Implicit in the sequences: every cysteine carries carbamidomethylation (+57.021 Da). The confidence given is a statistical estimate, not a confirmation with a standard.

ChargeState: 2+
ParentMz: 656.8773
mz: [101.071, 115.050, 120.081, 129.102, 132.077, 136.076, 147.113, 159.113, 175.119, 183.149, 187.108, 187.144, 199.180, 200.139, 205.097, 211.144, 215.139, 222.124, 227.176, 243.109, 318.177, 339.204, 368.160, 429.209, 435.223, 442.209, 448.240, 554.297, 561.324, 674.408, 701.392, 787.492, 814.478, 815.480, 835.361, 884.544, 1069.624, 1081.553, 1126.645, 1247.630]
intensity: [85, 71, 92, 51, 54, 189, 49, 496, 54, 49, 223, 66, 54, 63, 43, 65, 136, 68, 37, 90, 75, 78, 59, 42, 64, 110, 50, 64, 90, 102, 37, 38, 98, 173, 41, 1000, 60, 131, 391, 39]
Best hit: SVGGQPIIIDSVK
How sure: 0.99
Next best: none close
Molecular formula: C58H101N15O19
Calculated monoisotopic mass: 1311.7398 Da
Precursor error: +0.2 ppm
Matched intensity: 65%
Backbone bonds with an ion: 8 of 12
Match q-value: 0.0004
Marked peaks:
147.11 y1
448.24 y4
561.32 y5
674.41 y6
787.49 y7
884.54 y8
1069.62 y10
1126.65 y11
187.11 b2
429.21 b5
129.10 y1-18
159.11 a2
115.05 int. GG
183.15 int. PI-28
199.18 int. II-28
211.14 int. PI
227.18 int. II
243.11 int. GGQ
339.20 int. QPI
101.07 imm. Q

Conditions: The sample derives from Nicotiana benthamiana. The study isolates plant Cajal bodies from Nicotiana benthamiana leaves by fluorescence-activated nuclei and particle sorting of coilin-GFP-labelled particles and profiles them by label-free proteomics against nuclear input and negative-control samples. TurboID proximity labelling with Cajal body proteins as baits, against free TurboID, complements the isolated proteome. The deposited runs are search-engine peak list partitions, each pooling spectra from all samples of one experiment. The sample: material: leaf nuclear fractions and isolated Cajal bodies; extract: fluorescence-activated sorted nuclei and particles, crosslink reversed; method: label-free, Orbitrap Exploris 480, top20 HCD; pooled peak list. Proteins were cut into peptides with trypsin. The software merged each recognised isotope cluster into one peak at charge 1.